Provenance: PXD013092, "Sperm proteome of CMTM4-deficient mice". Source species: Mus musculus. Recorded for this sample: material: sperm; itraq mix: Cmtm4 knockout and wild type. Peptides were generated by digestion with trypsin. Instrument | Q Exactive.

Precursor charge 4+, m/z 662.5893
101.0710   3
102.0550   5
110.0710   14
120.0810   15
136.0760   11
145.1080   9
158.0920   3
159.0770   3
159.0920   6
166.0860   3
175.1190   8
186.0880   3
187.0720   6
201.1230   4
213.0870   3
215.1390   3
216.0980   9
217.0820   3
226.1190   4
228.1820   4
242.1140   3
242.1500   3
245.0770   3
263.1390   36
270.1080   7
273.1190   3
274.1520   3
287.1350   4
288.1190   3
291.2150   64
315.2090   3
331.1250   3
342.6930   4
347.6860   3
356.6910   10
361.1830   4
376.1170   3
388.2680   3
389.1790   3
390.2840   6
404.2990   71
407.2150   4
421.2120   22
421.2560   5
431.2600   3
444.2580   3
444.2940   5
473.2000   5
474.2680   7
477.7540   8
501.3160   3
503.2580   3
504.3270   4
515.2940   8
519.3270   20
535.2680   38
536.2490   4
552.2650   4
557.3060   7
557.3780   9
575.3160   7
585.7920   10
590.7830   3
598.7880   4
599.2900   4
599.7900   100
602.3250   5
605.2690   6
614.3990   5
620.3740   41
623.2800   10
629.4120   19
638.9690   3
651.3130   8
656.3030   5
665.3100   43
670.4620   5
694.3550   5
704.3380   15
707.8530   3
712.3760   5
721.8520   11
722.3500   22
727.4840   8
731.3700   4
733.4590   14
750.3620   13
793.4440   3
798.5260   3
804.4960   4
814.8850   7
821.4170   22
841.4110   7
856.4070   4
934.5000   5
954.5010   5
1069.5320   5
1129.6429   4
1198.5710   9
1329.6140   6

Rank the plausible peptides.
1. (+144.10)-SEITHELDEMIGETNALTDIK(+144.10) (prob. 99%)

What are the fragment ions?
  599.7900 b9^2
  404.2990 y2
  291.2150 y1
  665.3100 b10^2
  620.3740 y4
  535.2680 b8^2
  421.2120 b6^2
  519.3270 y3
  733.4590 y5
  110.0710 H immonium
  750.3620 b12^2
  721.8520 b11^2
  356.6910 b5^2
  145.1080 whole tag
  216.0980 TN internal
  1198.5710 b9
  477.7540 b7^2
  814.8850 b13^2
  841.4110 b6
  575.3160 b4
  474.2680 b3
  557.3060 b4-18
  270.1080 GET-18 internal
  187.0720 GE internal
  1329.6140 b10
  1069.5320 b8
  656.3030 b10-18^2
  102.0550 E immonium
  712.3760 b5
  954.5010 b7
  856.4070 b14-18^2
  361.1830 b2
  804.4960 y6
  287.1350 TNA internal
  158.0920 NA-28 internal
  215.1390 IT internal
  245.0770 DE internal
  590.7830 b9-18^2
  159.0770 GE-28 internal
  501.3160 y3-18
  376.1170 DEM internal
  347.6860 b5-18^2
  288.1190 GET internal
  217.0820 TD internal
  186.0880 NA internal

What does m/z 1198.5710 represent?
m/z 1198.5710 is labelled b9, which refers to the first 9 residues (SEITHELDE), charge 1+.